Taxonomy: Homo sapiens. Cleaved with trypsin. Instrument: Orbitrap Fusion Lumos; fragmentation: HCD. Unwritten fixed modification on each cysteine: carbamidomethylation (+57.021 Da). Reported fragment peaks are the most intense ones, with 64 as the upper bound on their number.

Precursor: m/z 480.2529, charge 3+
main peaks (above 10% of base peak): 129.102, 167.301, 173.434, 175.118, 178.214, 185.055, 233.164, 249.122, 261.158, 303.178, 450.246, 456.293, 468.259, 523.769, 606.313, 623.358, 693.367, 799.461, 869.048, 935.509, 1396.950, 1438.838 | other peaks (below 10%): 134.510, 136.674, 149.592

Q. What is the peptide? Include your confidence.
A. LFEGGK[GG]GSVFQR 0.99

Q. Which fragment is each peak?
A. {"y(1)": 175.118, "y(2)": 303.178, "y(3)": 450.246, "y(6)": 693.367, "y(7)": 935.509, "y(7)++": 468.259, "b(2)": 261.158, "a(2)": 233.164}